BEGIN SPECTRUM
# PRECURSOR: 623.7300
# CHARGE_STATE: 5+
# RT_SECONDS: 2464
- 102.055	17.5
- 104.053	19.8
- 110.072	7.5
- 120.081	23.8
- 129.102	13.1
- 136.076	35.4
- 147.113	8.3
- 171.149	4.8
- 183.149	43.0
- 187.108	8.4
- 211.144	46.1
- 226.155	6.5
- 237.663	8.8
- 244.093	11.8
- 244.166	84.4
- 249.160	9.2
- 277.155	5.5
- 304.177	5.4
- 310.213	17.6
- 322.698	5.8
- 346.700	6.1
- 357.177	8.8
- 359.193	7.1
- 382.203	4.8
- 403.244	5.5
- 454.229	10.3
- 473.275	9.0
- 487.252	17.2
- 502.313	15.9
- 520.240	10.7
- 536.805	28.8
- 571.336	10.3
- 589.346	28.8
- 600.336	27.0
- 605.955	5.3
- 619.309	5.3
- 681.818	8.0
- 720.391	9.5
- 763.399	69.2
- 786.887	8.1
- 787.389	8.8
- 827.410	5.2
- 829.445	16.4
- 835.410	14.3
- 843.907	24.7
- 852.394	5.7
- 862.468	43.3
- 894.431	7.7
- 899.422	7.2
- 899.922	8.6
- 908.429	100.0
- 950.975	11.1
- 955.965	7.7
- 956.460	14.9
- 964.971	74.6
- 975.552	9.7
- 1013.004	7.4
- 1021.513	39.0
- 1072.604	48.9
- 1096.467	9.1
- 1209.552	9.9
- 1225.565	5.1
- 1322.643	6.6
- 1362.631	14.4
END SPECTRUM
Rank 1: FRVVSMDENFHPLNELIPLVYIQDPK at M+1 - fairly high, 90%
Chemical formula: C144H221N35O40S | Calculated monoisotopic mass: 3112.6056 Da | Backbone bonds with an ion: 21 of 25 | Species: Homo sapiens | Neutral mass: 3113.614 Da (M+1 peak)
Matched peaks: 147.113 y1, 244.166 y2, 359.193 y3, 487.252 y4, 600.336 y5, 763.399 y6, 382.203 y6²⁺, 862.468 y7, 975.552 y8, 1072.604 y9, 536.805 y9²⁺, 304.177 b2, 403.244 b3, 502.313 b4, 589.346 b5, 720.391 b6, 835.410 b7, 1225.565 b10, 1362.631 b11, 681.818 b11²⁺, 786.887 b13²⁺, 843.907 b14²⁺, 908.429 b15²⁺, 605.955 b15³⁺, 964.971 b16²⁺, 1021.513 b17²⁺, 129.102 y1-H2O, 226.155 y2-H2O, 571.336 b5-H2O, 899.422 b15-H2O²⁺, 899.922 b15-NH3²⁺, 955.965 b16-H2O²⁺, 956.460 b16-NH3²⁺, 1013.004 b17-NH3²⁺, 183.149 internal PL-CO, 187.108 internal VS, 211.144 internal PL, 244.093 internal EN, 249.160 internal YI-CO, 277.155 internal YI, 310.213 internal PLV, 357.177 internal LNE, 454.229 internal PLNE, 473.275 internal PLVY, 520.240 internal YIQD, 102.055 Imm-E, 104.053 Imm-M, 110.072 Imm-H, 120.081 Imm-F, 136.076 Imm-Y, 787.389 b13²⁺ iso1

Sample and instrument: The biological material was derived from Homo sapiens. The sample: material: blood plasma; clinical group: obesity; extract: undepleted plasma digest. Protein digestion was performed with trypsin. Ion dissociation was performed by HCD.